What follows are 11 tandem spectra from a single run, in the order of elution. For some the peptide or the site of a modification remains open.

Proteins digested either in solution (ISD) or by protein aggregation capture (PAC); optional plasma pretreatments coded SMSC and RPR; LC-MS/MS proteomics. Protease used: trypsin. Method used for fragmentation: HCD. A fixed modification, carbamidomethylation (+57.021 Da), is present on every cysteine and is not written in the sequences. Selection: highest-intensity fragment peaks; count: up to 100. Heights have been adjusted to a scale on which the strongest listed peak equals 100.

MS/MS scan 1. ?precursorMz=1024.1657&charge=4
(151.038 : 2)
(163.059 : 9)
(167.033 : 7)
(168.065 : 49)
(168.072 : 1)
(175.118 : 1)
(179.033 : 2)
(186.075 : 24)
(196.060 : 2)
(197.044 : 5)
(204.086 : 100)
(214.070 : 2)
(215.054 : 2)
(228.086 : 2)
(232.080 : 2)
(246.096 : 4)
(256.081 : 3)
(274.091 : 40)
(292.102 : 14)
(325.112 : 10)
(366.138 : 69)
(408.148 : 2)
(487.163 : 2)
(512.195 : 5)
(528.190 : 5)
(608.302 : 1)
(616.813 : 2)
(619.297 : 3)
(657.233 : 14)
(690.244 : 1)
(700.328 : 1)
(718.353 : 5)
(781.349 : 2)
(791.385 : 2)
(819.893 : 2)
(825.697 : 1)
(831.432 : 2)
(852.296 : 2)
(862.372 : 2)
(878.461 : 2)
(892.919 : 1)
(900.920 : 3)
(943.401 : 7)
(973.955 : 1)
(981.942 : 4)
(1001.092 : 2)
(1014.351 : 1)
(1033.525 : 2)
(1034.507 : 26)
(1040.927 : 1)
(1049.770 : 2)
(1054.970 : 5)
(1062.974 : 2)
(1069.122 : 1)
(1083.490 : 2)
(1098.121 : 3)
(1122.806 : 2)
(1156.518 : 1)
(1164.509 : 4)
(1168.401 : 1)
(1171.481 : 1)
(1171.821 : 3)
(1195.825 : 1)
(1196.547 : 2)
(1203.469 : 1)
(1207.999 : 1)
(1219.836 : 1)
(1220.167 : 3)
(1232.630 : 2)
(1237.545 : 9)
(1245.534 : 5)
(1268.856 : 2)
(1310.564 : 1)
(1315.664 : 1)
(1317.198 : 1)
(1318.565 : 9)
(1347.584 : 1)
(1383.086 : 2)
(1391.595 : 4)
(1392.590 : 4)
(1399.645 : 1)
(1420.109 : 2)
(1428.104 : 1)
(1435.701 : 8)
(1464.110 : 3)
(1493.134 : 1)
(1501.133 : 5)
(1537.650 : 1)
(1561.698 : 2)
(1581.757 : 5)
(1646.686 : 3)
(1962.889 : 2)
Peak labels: no ion series assigned
Rank 1: not identified

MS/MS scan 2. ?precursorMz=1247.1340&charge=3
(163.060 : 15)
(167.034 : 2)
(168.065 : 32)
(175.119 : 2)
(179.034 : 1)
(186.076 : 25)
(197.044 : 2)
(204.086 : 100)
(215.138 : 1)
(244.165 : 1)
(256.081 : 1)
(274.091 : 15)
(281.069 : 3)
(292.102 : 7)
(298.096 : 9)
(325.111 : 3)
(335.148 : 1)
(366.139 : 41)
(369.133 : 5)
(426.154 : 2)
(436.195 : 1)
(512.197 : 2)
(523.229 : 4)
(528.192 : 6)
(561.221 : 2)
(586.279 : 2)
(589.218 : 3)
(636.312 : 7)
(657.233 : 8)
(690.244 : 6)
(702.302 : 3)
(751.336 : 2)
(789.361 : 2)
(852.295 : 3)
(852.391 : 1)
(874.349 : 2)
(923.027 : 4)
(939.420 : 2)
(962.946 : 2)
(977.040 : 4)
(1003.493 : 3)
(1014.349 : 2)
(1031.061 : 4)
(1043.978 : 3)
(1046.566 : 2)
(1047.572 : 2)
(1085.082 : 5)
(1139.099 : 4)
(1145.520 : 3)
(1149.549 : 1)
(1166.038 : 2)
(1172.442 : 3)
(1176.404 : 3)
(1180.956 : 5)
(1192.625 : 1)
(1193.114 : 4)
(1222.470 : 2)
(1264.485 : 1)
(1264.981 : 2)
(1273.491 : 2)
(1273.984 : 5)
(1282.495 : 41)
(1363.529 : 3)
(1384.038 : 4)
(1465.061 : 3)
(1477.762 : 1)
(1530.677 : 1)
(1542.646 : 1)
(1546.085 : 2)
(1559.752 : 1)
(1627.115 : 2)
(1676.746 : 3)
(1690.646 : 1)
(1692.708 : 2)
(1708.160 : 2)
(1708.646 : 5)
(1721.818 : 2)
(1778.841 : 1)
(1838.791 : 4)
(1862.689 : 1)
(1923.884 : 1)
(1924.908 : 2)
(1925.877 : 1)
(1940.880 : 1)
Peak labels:
175.119,y1 +R
335.148,y2 +C
436.195,y3 +T
523.229,y4 +S
636.312,y5 +I
751.336,y6 +D
852.391,y7 +T
939.420,y8 +S
298.096,b2 +CH
369.133,b3 +A
426.154,b4 +G
589.218,b5 +Y
702.302,b6 +I
874.349,b8 +GD
561.221,a5
168.065,HexNAc-2H2O
186.076,HexNAc-H2O
204.086,HexNAc
366.139,HexHexNAc
528.192,Hex2HexNAc
923.027,Y2+++
977.040,Y3+++
1031.061,Y4+++
1085.082,Y5+++
1180.956,Y0++
1282.495,Y1++
1384.038,Y2++
1465.061,Y3++
1546.085,Y4++
1627.115,Y5++
Rank 1: CHAGYIGDNCNCSTDISTCR plus an N-glycan near 1378 Da; its composition is open [very likely]

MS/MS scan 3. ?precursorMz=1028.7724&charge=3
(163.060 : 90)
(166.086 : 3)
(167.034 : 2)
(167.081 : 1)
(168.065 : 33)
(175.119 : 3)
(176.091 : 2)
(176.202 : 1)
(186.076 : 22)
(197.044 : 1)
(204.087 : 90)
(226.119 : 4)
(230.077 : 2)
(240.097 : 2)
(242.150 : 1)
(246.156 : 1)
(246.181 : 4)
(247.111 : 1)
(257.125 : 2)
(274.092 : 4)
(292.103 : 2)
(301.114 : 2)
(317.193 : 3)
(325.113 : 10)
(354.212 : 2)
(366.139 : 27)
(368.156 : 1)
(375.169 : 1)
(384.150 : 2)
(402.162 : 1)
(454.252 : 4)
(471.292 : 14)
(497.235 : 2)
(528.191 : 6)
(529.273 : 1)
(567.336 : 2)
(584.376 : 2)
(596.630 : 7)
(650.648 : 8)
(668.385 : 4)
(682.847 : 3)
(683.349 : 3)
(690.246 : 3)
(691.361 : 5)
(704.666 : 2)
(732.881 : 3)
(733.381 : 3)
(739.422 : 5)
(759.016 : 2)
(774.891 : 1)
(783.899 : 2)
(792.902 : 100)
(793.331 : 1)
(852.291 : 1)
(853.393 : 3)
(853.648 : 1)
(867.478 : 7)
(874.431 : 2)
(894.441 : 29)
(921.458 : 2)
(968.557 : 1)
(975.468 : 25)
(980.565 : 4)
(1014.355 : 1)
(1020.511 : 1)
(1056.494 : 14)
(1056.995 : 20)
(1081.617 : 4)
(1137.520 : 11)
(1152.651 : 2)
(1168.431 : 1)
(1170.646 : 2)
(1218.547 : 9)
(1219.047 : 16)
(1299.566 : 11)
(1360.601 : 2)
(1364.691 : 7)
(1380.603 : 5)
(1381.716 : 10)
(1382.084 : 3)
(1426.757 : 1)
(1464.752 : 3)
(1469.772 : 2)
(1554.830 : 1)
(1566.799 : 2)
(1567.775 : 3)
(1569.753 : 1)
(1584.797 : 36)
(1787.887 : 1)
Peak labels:
175.119,y1 +R
246.156,y2 +A
317.193,y3 +A
454.252,y4 +H
567.336,y5 +L
668.385,y6 +T
739.422,y7 +A
867.478,y8 +Q
980.565,y9 +L
1081.617,y10 +T
1152.651,y11 +A
230.077,b2 +DN
301.114,b3 +A
402.162,b4 +T
384.150,b4-H2O
497.235,b5-H2O
168.065,HexNAc-2H2O
186.076,HexNAc-H2O
204.087,HexNAc
366.139,HexHexNAc
528.191,Hex2HexNAc
596.630,Y2+++
650.648,Y3+++
691.361,Y0++
704.666,Y4+++
792.902,Y1++
894.441,Y2++
975.468,Y3++
1056.494,Y4++
1137.520,Y5++
1381.716,Y0
1584.797,Y1
1787.887,Y2
242.150,int. LQ
1056.995,Y4++ isotope
Rank 1: DNATLQATLHAAR with an N-glycan of about 1703 Da, composition not settled [very likely]

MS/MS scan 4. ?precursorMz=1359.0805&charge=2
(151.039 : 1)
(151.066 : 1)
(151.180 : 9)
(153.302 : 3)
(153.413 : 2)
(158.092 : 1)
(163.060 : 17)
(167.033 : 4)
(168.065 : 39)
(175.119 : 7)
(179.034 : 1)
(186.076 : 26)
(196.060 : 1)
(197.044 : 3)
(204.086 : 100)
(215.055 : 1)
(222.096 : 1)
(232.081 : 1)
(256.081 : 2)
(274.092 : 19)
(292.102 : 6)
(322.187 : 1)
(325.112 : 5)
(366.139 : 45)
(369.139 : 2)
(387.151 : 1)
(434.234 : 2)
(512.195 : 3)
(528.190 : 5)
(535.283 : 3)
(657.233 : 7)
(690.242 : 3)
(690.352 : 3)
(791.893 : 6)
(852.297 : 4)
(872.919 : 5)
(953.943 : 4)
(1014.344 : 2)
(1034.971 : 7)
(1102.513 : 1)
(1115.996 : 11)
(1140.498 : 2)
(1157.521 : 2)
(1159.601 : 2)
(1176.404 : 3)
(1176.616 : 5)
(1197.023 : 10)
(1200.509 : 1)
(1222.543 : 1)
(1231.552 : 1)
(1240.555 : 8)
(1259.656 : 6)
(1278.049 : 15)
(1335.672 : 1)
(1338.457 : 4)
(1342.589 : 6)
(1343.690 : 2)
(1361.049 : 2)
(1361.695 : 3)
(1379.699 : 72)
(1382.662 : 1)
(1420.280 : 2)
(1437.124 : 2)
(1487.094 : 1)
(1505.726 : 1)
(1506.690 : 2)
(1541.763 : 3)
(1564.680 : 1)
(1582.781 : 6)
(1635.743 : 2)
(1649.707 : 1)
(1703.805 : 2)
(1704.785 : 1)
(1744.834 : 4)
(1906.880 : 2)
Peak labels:
175.119,y1 +R
434.234,y4 +SAT
535.283,y5 +T
158.092,y1-NH3
168.065,HexNAc-2H2O
186.076,HexNAc-H2O
204.086,HexNAc
366.139,HexHexNAc
528.190,Hex2HexNAc
690.352,Y1++
791.893,Y2++
872.919,Y3++
953.943,Y4++
1034.971,Y5++
1176.616,Y0
1379.699,Y1
1582.781,Y2
1744.834,Y3
1906.880,Y4
Rank 1: LTAENITSATR with an N-glycan of about 1541 Da, composition not settled [very likely]

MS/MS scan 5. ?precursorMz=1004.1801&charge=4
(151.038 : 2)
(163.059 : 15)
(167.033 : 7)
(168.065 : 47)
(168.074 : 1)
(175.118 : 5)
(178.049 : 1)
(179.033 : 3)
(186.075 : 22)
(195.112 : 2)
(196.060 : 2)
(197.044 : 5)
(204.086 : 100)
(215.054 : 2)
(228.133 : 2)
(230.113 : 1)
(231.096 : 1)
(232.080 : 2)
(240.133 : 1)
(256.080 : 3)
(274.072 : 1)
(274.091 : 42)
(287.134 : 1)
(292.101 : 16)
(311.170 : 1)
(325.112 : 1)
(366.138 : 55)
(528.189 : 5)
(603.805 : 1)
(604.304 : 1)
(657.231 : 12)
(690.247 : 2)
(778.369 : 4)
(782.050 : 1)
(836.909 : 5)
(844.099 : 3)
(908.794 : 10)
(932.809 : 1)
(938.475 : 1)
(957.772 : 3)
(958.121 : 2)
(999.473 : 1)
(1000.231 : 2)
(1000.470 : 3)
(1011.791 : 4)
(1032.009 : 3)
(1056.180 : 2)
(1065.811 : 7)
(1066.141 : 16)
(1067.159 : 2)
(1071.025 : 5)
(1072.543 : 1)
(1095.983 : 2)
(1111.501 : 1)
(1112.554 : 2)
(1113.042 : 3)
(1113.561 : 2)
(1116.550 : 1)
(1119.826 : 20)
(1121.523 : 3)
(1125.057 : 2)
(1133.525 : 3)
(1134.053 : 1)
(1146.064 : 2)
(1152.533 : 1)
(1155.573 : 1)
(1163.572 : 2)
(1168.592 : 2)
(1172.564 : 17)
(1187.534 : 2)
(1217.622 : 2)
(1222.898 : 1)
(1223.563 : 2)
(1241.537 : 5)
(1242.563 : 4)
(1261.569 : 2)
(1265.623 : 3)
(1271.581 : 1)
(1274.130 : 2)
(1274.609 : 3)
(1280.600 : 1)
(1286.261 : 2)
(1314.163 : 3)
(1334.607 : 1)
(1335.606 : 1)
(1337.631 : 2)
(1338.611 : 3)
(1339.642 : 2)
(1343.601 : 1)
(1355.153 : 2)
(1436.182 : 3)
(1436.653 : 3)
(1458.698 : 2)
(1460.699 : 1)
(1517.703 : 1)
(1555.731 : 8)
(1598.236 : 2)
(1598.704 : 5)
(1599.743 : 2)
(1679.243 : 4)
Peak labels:
175.118,y1 +R
1555.731,y13
778.369,y13++
228.133,b2 +NL
287.134,y5-H2O++
311.170,b3-H2O
168.065,HexNAc-2H2O
186.075,HexNAc-H2O
204.086,HexNAc
274.091,NeuAc-H2O
292.101,NeuAc
366.138,HexHexNAc
528.189,Hex2HexNAc
657.231,HexHexNAcNeuAc
782.050,Y1+++
957.772,Y4+++
1011.791,Y5+++
1071.025,Y0++
1172.564,Y1++
195.112,int. PP
231.096,int. TE
Rank 1: N(+1872.65)LTEKPPHIEVYETAEDR [very likely]
Formula: C164H261N29O86
Precursor error: -0.7 ppm
Matched intensity: 60%
Cleavages seen: 3 of 17

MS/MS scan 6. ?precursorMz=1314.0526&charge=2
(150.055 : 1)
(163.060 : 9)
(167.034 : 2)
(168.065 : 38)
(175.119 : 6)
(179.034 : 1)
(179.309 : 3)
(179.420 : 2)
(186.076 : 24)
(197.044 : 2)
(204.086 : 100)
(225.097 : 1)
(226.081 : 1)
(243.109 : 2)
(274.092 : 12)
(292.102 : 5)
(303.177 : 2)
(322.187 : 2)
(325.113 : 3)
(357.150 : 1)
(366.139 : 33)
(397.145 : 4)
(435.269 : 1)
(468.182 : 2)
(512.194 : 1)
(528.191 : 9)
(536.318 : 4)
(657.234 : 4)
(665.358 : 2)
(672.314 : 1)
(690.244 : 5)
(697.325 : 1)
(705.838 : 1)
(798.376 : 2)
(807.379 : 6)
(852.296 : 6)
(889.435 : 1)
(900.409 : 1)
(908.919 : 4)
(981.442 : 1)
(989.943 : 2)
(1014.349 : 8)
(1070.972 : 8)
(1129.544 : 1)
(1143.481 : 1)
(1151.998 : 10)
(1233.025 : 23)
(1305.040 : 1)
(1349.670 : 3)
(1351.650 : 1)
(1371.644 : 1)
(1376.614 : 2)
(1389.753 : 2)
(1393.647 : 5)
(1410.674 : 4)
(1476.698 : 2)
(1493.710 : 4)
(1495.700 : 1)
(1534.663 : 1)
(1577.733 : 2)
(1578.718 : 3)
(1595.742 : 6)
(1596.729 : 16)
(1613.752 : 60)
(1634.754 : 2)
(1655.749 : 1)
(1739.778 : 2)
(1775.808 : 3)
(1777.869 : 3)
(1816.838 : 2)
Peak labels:
175.119,y1 +R
322.187,y2 +F
435.269,y3 +L
536.318,y4 +T
665.358,y5 +E
243.109,b2 +QN
357.150,b3 +N
225.097,b2-H2O
226.081,b2-NH3
397.145,b4-NH3
468.182,b5-NH3
168.065,HexNAc-2H2O
186.076,HexNAc-H2O
204.086,HexNAc
366.139,HexHexNAc
528.191,Hex2HexNAc
705.838,Y0++
807.379,Y1++
908.919,Y2++
989.943,Y3++
1070.972,Y4++
1151.998,Y5++
1410.674,Y0
1613.752,Y1
1816.838,Y2
Rank 1: QNNGAFNETLFR plus an N-glycan near 1216 Da; its composition is open [very likely]

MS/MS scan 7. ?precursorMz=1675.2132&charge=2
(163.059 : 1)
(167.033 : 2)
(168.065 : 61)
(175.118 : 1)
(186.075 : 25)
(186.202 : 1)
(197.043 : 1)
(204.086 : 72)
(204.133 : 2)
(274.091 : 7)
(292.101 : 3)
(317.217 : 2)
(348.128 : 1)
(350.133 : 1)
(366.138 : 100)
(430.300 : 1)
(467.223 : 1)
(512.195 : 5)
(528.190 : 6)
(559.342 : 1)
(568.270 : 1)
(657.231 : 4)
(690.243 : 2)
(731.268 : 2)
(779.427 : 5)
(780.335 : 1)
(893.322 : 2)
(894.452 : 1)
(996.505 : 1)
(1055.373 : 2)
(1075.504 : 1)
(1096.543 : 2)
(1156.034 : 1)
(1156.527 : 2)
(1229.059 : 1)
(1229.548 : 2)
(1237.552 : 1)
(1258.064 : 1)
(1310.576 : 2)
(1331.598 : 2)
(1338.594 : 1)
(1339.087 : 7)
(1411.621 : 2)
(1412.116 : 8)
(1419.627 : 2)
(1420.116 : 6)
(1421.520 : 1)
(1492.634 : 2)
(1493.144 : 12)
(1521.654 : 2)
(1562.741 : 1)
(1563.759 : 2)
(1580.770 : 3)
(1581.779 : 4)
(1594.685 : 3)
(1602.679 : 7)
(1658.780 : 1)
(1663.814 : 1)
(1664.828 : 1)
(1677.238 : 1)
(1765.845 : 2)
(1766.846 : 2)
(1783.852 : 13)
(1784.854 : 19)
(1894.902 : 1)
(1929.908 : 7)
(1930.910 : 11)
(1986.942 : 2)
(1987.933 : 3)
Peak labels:
204.133,y2 +GK
317.217,y3 +L
430.300,y4 +I
559.342,y5 +E
779.427,y7 +GY
894.452,y8 +D
1096.543,y10 +TT
467.223,b5-H2O
568.270,b6-H2O
168.065,HexNAc-2H2O
186.075,HexNAc-H2O
204.086,HexNAc
366.138,HexHexNAc
512.195,HexHexNAcFuc
528.190,Hex2HexNAc
1580.770,Y0
1783.852,Y1
1929.908,Y1+Fuc
1986.942,Y2
350.133,int. GYE
1581.779,Y0 isotope
1784.854,Y1 isotope
1930.910,Y1+Fuc isotope
1987.933,Y2 isotope
Rank 1: EAGNITTDGYEILGK, glycosylated (about 1769 Da of glycan, composition uncertain) [very likely]

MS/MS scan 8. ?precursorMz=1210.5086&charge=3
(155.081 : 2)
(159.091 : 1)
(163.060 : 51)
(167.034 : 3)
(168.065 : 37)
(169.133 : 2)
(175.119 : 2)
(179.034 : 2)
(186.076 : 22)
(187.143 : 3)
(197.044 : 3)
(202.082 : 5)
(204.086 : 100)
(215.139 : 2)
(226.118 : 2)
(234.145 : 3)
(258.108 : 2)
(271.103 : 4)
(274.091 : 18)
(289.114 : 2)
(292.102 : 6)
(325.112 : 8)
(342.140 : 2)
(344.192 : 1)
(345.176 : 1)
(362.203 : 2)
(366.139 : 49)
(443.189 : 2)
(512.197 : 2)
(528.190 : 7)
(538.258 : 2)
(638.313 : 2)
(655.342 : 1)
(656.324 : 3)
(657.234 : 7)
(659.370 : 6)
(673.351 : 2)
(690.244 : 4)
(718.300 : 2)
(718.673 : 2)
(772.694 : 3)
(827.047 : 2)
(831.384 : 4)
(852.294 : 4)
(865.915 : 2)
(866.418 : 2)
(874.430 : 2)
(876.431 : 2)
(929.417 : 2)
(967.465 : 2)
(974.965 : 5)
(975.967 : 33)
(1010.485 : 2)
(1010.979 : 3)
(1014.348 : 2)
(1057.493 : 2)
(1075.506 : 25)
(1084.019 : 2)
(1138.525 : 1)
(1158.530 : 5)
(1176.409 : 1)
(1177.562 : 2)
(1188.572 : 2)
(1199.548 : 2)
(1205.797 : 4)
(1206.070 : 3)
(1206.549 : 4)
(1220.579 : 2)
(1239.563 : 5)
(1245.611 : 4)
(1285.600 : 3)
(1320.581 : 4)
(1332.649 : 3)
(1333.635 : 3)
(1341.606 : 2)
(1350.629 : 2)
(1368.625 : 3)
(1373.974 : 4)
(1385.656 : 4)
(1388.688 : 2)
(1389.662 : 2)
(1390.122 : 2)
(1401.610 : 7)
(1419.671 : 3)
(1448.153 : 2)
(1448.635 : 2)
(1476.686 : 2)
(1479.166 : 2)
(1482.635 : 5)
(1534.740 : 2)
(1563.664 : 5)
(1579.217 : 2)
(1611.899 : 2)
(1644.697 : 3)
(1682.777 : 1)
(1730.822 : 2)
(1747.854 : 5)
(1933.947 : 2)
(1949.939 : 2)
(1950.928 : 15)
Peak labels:
831.384,y7
1075.506,y9 +PF
538.258,y9++
1188.572,y10 +L
1245.611,y11 +G
1332.649,y12 +S
1419.671,y13 +S
215.139,b2 +TL
673.351,b7
1057.493,y9-H2O
655.342,b7-H2O
656.324,b7-NH3
187.143,a2
168.065,HexNAc-2H2O
186.076,HexNAc-H2O
204.086,HexNAc
274.091,NeuAc-H2O
292.102,NeuAc
366.139,HexHexNAc
512.197,HexHexNAcFuc
528.190,Hex2HexNAc
657.234,HexHexNAcNeuAc
718.673,Y2+++
772.694,Y3+++
874.430,Y0++
975.967,Y1++
1158.530,Y3++
1239.563,Y4++
1320.581,Y5++
1747.854,Y0
1950.928,Y1
202.082,int. NS
271.103,int. NSS-H2O
289.114,int. NSS
345.176,int. SSGL
Rank 1: TLNSSGLPFGSYTFEK with an N-glycan of about 1882 Da, composition not settled [very likely]

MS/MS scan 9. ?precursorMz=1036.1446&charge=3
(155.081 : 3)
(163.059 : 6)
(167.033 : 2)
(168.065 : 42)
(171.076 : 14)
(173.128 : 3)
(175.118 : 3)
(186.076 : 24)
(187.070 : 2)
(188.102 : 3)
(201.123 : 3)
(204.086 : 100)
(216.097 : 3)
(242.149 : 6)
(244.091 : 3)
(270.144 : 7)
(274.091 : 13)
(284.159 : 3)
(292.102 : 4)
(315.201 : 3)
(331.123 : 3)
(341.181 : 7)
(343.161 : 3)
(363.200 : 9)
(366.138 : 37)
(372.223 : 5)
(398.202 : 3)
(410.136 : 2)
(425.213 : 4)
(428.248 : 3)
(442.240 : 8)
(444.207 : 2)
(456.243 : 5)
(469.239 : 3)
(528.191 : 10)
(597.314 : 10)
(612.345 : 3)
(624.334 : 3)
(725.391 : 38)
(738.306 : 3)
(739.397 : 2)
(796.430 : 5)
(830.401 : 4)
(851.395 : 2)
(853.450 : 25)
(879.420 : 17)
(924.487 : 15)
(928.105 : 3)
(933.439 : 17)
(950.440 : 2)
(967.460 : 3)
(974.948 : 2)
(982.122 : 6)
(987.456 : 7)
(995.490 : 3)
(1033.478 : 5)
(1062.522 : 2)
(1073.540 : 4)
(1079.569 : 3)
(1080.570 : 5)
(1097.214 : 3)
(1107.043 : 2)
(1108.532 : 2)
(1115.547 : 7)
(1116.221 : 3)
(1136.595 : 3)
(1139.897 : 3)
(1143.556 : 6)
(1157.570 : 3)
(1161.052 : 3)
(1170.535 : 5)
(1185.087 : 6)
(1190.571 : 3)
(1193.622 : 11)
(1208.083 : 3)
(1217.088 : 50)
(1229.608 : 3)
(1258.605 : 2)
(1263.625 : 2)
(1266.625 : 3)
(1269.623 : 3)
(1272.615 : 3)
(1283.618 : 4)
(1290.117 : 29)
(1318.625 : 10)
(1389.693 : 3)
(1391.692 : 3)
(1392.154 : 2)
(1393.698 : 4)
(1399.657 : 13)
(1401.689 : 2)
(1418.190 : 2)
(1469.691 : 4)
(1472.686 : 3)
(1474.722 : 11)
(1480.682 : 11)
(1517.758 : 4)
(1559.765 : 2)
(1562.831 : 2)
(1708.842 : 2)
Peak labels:
315.201,y3 +PAK
372.223,y4 +G
830.401,y9
967.460,y10 +H
1266.625,y12 +WL
201.123,b2 +LS
444.207,b4 +QD
738.306,b6 +FM(+15.99)
851.395,b7 +I
1263.625,b10 +LWL
879.420,b15++
456.243,y5-NH3
950.440,y10-NH3
1062.522,y11-H2O
1033.478,b19-H2O++
173.128,a2
168.065,HexNAc-2H2O
186.076,HexNAc-H2O
204.086,HexNAc
366.138,HexHexNAc
528.191,Hex2HexNAc
928.105,Y2+Fuc+++
933.439,Y3+++
987.456,Y4+++
1115.547,Y0++
1217.088,Y1++
1290.117,Y1+Fuc++
1318.625,Y2++
1399.657,Y3++
1480.682,Y4++
155.081,int. GP
187.070,int. GE
188.102,int. SQ-CO
216.097,int. SQ
244.091,int. QD
331.123,int. SQD
410.136,int. DFM(+15.99)
Rank 1: LSQDFM(+15.99)ILWLHGENGTGPAK carrying about 876 Da of N-glycan of unsettled composition [very likely]

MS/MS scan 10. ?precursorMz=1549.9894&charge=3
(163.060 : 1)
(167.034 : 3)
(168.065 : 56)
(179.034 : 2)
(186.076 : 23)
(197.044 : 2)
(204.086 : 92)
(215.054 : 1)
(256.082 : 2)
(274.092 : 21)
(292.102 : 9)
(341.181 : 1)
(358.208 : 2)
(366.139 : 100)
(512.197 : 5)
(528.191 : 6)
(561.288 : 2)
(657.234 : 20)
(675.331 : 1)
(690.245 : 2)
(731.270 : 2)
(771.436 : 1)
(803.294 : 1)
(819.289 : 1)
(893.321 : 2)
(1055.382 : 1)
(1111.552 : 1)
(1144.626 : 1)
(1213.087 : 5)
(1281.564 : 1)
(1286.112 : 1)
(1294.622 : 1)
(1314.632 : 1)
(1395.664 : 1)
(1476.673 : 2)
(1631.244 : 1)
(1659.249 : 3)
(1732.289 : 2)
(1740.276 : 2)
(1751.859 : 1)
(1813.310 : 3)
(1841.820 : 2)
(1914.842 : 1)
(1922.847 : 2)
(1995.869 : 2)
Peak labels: no ion series assigned
Rank 1: no confident match

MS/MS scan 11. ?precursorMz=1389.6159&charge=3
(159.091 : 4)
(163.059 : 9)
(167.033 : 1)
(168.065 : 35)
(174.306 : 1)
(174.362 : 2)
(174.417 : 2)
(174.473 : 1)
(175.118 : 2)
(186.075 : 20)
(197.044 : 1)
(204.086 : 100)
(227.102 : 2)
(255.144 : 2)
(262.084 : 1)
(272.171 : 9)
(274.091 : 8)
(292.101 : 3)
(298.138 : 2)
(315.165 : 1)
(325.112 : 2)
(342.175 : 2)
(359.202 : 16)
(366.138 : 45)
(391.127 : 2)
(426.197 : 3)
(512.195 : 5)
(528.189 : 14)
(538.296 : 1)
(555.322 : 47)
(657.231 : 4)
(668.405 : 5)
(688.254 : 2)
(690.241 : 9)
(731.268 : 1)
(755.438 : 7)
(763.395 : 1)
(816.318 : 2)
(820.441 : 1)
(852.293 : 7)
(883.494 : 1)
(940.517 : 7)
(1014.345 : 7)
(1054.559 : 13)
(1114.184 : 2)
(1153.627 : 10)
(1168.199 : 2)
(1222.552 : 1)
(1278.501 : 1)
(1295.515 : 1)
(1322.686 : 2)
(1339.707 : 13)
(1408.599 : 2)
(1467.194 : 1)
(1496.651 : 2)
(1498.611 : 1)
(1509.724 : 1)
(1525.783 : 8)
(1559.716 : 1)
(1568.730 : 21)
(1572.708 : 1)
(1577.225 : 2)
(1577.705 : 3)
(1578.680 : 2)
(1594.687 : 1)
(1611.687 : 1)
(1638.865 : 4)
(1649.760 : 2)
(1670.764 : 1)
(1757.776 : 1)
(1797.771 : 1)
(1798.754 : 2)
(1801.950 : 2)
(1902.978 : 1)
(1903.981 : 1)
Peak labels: no ion series assigned
Rank 1: unidentified